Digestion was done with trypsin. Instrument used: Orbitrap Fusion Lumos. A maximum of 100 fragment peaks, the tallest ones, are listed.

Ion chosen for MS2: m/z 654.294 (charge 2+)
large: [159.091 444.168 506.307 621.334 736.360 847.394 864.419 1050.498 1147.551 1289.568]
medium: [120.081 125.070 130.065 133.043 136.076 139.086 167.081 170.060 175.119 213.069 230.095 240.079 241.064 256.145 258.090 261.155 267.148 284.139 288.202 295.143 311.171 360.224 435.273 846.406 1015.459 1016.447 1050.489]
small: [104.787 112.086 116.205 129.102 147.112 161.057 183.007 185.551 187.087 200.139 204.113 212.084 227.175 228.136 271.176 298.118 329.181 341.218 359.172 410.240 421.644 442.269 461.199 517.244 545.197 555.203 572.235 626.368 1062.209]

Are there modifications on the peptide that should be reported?
Yes. On the peptide: carbamidomethylation on C1.

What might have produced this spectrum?
  C(cam)PWQDDAFIR (secure)

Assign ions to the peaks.
y1 (175.12), y2 (288.20), y3 (435.27), y4 (506.31), y5 (621.33), y5(2+) (311.17), y6 (736.36), y7 (864.42), y8 (1050.50), y9 (1147.55), b2 (258.09), b3 (444.17), y2-NH3 (271.18), y7-H2O (846.41), y7-NH3 (847.39), y8-NH3(2+) (517.24), b2-H2O (240.08), b4-NH3 (555.20), a1 (133.04), a2 (230.10), int PW-CO (256.15), int PW (284.14), int WQDD (545.20), immonium R-NH3 (112.09), immonium F (120.08), immonium W (159.09)

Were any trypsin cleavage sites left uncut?
Zero.

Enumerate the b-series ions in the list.
b2 and b3.